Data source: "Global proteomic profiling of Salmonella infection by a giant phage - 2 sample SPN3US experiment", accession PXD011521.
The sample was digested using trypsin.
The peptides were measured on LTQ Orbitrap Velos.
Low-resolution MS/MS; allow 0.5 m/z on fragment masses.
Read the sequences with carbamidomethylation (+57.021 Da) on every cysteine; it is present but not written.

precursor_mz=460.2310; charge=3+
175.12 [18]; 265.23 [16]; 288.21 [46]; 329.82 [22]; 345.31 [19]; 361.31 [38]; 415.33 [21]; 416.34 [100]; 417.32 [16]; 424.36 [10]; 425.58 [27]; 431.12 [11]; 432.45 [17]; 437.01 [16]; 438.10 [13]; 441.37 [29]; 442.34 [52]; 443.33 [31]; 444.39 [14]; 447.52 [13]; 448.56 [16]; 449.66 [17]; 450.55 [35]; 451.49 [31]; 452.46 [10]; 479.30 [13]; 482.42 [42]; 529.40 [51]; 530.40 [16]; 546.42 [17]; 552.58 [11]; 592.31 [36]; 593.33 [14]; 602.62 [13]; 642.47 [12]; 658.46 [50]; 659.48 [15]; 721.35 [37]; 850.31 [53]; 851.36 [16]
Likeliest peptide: YEADLEELQIR - 99%
Matched intensity: 66% | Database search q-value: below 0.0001 | Precursor neutral mass: 1377.671 Da | Residues the ladder does not order: Y1-D4
Marked peaks:
175.12 y1
265.23 y4++ or a2
288.21 y2
329.82 y5++
361.31 b6++
416.34 y3
417.32 y3 13C
425.58 b7++
450.55 y7++
479.30 b4
482.42 b8++
529.40 y4
530.40 y4 13C
546.42 b9++
592.31 b5
593.33 b5 13C
658.46 y5
659.48 y5 13C
721.35 b6
850.31 b7
851.36 b7 13C